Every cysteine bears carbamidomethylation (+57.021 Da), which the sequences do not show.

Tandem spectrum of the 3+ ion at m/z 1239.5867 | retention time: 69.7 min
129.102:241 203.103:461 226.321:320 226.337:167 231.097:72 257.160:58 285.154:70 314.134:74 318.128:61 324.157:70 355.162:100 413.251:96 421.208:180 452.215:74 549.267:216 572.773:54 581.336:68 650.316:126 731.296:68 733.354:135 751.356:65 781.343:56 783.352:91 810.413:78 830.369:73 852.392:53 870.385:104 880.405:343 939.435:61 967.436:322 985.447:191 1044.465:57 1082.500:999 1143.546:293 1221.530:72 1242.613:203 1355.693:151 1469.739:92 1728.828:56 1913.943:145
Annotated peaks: y2 (203.10); y9 (985.45); y10 (1082.50); b4 (285.15); b5 (413.25); b7 (581.34); b10 (810.41); b13 (1143.55); b14 (1242.61); b15 (1355.69); b16 (1469.74); b21 (1913.94); y3-H2O (314.13); y8-H2O (870.39); y9-H2O (967.44); a2 (129.10); a4 (257.16); int TE (231.10); int TES (318.13); int EPP (324.16); int PEQ (355.16); int EPPP (421.21); int PPEQ (452.22); int PPPEQ (549.27); int PPPEQT (650.32)
Possible sequences:
  VGGAKPAGGDFGEVLNSTANATSTTTTEPPPEQTTESP | fairly confident
Modifications: none
Molecular formula: C156H246N42O63
Calculated monoisotopic mass: 3715.7337 Da
Share of listed intensity explained: 73%
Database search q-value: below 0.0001
Protein match: Tumor protein D52 (Tpd52, A0ABK0LBP7)
Species: Rattus norvegicus

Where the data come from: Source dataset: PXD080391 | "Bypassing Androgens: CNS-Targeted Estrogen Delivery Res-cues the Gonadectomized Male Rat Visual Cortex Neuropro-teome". The sample was prepared from Rattus norvegicus. Experimental condition: strain: Brown Norway; material: visual cortex. Peptides were generated by digestion with trypsin. MS used: Orbitrap Exploris 480.